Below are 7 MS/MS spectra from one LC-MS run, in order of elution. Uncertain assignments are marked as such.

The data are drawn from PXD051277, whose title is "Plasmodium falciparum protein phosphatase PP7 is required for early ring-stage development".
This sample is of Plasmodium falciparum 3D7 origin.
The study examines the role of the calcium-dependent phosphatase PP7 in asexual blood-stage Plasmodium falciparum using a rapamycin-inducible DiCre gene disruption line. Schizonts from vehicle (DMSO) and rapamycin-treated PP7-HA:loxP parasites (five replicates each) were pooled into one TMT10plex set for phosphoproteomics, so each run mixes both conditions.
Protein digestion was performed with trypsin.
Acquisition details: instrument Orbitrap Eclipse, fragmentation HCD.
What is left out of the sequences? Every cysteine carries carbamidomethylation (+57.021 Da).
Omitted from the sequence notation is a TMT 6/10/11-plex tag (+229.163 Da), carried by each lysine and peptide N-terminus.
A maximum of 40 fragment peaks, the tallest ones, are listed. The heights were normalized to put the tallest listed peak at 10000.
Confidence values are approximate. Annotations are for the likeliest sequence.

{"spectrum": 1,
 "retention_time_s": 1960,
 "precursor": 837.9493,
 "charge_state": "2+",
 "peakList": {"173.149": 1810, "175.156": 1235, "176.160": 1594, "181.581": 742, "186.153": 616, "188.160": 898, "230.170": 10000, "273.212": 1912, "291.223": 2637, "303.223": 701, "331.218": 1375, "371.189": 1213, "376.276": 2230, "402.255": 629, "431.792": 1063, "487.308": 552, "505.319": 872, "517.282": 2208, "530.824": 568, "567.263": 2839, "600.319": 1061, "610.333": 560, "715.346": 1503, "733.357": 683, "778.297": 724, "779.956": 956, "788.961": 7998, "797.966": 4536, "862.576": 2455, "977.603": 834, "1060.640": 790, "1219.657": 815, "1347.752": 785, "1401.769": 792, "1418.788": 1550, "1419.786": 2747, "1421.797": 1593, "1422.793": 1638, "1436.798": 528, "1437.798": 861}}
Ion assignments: nothing assigned
Likeliest peptide: not identified

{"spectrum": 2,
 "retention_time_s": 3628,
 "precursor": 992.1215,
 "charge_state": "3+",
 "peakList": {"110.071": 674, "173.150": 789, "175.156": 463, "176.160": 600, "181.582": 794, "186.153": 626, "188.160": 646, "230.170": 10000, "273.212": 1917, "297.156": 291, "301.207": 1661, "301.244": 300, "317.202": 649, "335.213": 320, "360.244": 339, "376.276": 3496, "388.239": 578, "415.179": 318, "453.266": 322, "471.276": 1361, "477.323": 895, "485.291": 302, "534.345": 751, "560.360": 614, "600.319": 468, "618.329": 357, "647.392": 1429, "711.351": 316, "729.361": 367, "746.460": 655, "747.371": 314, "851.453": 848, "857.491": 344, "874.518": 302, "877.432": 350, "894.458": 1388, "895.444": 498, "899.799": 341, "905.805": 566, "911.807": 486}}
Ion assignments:
376.276	y1
477.323	y2
301.207	b1
388.239	b2
618.329	b4
747.371	b5
560.360	y3-CH4SO
471.276	b3-H2O
600.319	b4-H2O
729.361	b5-H2O
273.212	a1
360.244	a2
230.170	cleaved tag
Likeliest peptide: ASTEEVS[Phospho]QERSENSIQVS[Phospho]M[Oxidation]TK
Chance of being right: 20%
Runners-up: ASTEEVSQERSENS[Phospho]IQVS[Phospho]M[Oxidation]TK (prob. 15%); ASTEEVS[Phospho]QERSENS[Phospho]IQVSM[Oxidation]TK (prob. 15%); ASTEEVS[Phospho]QERS[Phospho]ENSIQVSM[Oxidation]TK (prob. 10%)

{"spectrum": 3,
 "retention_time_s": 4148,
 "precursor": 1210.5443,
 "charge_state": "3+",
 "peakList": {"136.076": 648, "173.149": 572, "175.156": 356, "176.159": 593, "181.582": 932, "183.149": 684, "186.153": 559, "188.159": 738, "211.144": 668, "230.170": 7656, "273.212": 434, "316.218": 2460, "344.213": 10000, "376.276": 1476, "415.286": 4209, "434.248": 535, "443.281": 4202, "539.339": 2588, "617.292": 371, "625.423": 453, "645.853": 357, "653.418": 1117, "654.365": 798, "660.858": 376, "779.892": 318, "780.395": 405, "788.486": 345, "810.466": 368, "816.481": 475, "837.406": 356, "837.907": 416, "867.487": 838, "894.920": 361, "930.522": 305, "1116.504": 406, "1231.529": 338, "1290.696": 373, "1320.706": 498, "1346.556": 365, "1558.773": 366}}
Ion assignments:
376.276	y1
539.339	y2
654.365	y3
810.466	y4
344.213	b1
443.281	b2
653.418	b4
816.481	b5
930.522	b6
1558.773	b11
779.892	b11 2+
837.406	b12 2+
894.920	b13 2+
316.218	a1
415.286	a2
625.423	a4
788.486	a5
183.149	PL-CO internal
211.144	PL internal
617.292	PLYNE internal
136.076	Y immonium
230.170	cleaved tag
780.395	b11 2+ M+1
837.907	b12 2+ M+1
Likeliest peptide: NVPLYNERNNDDDEDDGISS[Phospho]TM[Oxidation]RDYK
Chance of being right: 40%
Runners-up: NVPLYNERNNDDDEDDGIS[Phospho]STM[Oxidation]RDYK (prob. 30%); NVPLYNERNNDDDEDDGISST[Phospho]M[Oxidation]RDYK (prob. 20%)

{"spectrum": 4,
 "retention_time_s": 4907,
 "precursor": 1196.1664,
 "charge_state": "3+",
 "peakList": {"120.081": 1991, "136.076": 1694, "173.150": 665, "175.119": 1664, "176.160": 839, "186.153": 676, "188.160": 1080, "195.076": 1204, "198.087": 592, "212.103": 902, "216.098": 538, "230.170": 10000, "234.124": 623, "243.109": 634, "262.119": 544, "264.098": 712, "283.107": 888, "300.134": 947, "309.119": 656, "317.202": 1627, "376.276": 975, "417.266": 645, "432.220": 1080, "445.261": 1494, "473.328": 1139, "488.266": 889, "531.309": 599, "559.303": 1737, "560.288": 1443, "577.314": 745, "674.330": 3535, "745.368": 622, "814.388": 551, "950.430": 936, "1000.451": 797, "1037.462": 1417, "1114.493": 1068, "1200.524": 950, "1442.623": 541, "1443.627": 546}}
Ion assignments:
175.119	y1
432.220	y3
950.430	y8
1037.462	y9
1200.524	y10
1442.623	y12
317.202	b1
445.261	b2
559.303	b3
814.388	b6-NH3
1000.451	b8-NH3
1114.493	b9-NH3
417.266	a2
531.309	a3
198.087	ASG-H2O internal
216.098	ASG internal
243.109	GAN internal
120.081	F immonium
136.076	Y immonium
230.170	cleaved tag
1443.627	y12 M+1
Likeliest peptide: SQNNASGENFSQM[Oxidation]NFY[Phospho]NQYSGANFEQER
Chance of being right: 50%
Runners-up: SQNNASGENFS[Phospho]QM[Oxidation]NFYNQYSGANFEQER (prob. 25%); SQNNAS[Phospho]GENFSQM[Oxidation]NFYNQYSGANFEQER (prob. 15%)

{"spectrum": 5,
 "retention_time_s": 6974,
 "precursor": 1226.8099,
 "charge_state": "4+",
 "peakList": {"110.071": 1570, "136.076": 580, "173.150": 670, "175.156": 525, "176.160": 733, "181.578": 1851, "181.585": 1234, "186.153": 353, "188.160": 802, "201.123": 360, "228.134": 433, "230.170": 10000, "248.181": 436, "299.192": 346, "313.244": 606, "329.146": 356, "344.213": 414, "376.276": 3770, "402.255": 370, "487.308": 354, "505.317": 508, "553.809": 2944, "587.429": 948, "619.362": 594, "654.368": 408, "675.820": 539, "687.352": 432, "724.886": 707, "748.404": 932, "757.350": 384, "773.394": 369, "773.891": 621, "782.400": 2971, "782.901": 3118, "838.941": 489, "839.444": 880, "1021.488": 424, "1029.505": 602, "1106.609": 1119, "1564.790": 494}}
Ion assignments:
376.276	y1
505.317	y2
619.362	y3
748.404	y4
587.429	b1
402.255	b3 2+
1106.609	b6
553.809	b6 2+
724.886	b9 2+
782.400	b10 2+
838.941	b11 2+
487.308	y2-H2O
773.394	b10-H2O 2+
773.891	b10-NH3 2+
228.134	IN internal
329.146	NVD internal
110.071	H immonium
230.170	cleaved tag
782.901	b10 2+ M+1
839.444	b11 2+ M+1
Likeliest peptide: KSETSDINDDLINVDMHEFSNNEKDES[Phospho]S[Phospho]DENEK
Chance of being right: 35%
Runners-up: KSETSDINDDLINVDMHEFS[Phospho]NNEKDES[Phospho]SDENEK (prob. 30%); KSETSDINDDLINVDMHEFS[Phospho]NNEKDESS[Phospho]DENEK (prob. 25%)

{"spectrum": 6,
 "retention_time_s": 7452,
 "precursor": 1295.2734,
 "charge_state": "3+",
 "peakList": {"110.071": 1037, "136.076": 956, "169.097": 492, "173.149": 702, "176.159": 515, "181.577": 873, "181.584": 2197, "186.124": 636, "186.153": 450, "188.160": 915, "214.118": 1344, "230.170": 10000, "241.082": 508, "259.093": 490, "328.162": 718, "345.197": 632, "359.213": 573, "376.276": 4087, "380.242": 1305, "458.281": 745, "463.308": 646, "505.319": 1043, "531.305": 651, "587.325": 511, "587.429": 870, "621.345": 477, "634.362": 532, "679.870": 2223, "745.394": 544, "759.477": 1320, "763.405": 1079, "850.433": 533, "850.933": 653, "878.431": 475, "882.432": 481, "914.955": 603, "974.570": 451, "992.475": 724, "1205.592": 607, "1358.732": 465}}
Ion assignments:
376.276	y1
505.319	y2
634.362	y3
763.405	y4
878.431	y5
992.475	y6
1205.592	y8
587.429	b1
759.477	b3
380.242	b3 2+
974.570	b5
531.305	b6 2+
745.394	y4-H2O
1358.732	b9-H3PO4
679.870	b9-H3PO4 2+
882.432	b12-H3PO4 2+
186.124	VN-CO internal
214.118	VN internal
241.082	EE-H2O internal
259.093	EE internal
328.162	NVN internal
136.076	Y immonium
230.170	cleaved tag
Likeliest peptide: KGDNTSLS[Phospho]DM[Oxidation]EEEYVNVNVNVNDEEEK
Chance of being right: 85%
Runners-up: KGDNTS[Phospho]LSDM[Oxidation]EEEYVNVNVNVNDEEEK (prob. 10%)
Calculated monoisotopic mass: 3882.7963 Da

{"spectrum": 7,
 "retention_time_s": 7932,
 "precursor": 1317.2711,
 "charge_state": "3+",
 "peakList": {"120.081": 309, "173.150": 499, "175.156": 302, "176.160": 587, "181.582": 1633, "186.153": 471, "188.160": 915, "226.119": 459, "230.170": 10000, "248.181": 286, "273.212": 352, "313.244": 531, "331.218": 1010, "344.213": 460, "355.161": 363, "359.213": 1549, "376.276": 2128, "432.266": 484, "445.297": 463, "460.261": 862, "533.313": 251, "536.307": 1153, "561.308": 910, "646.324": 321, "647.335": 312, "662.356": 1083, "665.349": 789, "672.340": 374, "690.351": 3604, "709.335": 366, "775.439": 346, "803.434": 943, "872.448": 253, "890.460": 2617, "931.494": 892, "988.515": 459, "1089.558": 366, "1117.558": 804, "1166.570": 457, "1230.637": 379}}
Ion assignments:
376.276	y1
536.307	y2
665.349	y3
890.460	y5
1166.570	y7
359.213	b1
460.261	b2
561.308	b3
690.351	b4
803.434	b5
931.494	b6
988.515	b7
1117.558	b8
1230.637	b9
647.335	y3-H2O
872.448	y5-H2O
672.340	b4-H2O
331.218	a1
432.266	a2
533.313	a3
662.356	a4
775.439	a5
1089.558	a8
226.119	PQ internal
355.161	EPQ internal
120.081	F immonium
230.170	cleaved tag
Likeliest peptide: ETTEIQGEIM[Oxidation]GETKS[Phospho]S[Phospho]IEADFEPQECK
Chance of being right: 45%
Runners-up: ETTEIQGEIM[Oxidation]GET[Phospho]KSS[Phospho]IEADFEPQECK (prob. 25%); ETTEIQGEIM[Oxidation]GET[Phospho]KS[Phospho]SIEADFEPQECK (prob. 25%)